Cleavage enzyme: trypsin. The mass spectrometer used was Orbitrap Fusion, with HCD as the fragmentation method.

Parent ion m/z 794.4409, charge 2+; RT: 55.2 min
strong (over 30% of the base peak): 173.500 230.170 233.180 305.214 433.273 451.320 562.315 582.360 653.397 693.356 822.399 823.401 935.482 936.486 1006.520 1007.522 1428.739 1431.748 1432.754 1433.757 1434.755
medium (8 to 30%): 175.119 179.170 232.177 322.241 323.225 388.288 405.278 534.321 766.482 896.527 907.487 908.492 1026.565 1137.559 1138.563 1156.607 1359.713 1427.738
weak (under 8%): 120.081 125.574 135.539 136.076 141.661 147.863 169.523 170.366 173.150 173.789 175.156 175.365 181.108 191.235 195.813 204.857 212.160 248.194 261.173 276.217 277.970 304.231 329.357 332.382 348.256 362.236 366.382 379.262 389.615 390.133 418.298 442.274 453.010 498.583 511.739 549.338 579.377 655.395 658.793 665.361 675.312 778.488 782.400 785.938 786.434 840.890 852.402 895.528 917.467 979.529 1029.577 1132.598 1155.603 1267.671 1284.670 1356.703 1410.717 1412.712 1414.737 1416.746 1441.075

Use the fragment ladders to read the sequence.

The 2+ precursor ion, m/z 794.4409, has neutral mass 1586.867 Da.

The y ladder begins at 19.018 (water plus a proton) and is read from the C-terminus:
y1 451.320: +432.302 = K(+304.21)
y2 582.360: +131.040 = M
y3 653.397: +71.037 = A
y4 766.482: +113.085 = L/I
y5 895.528: +129.046 = E
y6 1026.565: +131.037 = M
y7 1155.603: +129.038 = E
Step from the last y ion to MH+: 432.27 = Q with the terminal +304.21

From a start of one proton (1.007), the b ions read from the N-terminal end:
b1 433.273: +432.266 = Q with the terminal +304.21
b2 562.315: +129.042 = E
b3 693.356: +131.041 = M
b4 822.399: +129.043 = E
b5 935.482: +113.083 = L/I
b6 1006.520: +71.038 = A
b7 1137.559: +131.039 = M
From: last b ion; to: whole peptide (MH+ - H2O); difference: 432.30 = K(+304.21)

The match is (tmtpro)-QEMELAMK(tmtpro) (calculated mass 1586.866 Da). The steps do not tell L from I, so the letters chosen there are not shown by the ladders.

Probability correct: 99%
Explained peaks:
305.214 tag ion
390.133 int. EME
405.278 a1
433.273 b1
451.320 y1
534.321 a2
562.315 b2
582.360 y2
653.397 y3
665.361 a3
693.356 b3
766.482 y4
822.399 b4
895.528 y5
907.487 a5
917.467 b5-H2O
935.482 b5
1006.520 b6
1026.565 y6
1137.559 b7
1155.603 y7